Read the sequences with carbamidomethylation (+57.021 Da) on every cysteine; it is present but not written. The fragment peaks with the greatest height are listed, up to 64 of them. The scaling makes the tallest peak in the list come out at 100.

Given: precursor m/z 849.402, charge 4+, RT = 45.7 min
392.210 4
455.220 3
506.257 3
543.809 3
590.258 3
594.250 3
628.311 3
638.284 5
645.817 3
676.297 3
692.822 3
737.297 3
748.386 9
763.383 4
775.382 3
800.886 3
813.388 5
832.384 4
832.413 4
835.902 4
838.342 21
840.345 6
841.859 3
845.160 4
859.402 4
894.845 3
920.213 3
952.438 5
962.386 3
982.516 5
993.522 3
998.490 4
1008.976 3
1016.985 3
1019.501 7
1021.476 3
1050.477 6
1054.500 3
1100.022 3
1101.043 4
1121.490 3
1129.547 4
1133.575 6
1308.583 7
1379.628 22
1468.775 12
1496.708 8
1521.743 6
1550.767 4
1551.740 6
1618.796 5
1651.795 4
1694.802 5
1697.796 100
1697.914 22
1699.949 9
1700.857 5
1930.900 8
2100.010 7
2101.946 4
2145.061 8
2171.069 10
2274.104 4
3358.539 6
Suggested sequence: no reliable match

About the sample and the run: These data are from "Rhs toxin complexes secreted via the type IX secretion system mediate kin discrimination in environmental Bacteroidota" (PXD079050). Species of origin: Chryseobacterium nematophagum. The sample: material: culture supernatant (secreted proteins); genotype: wild type; time: overnight culture; extract: TCA precipitation. enzyme=trypsin. Acquisition was done on timsTOF HT.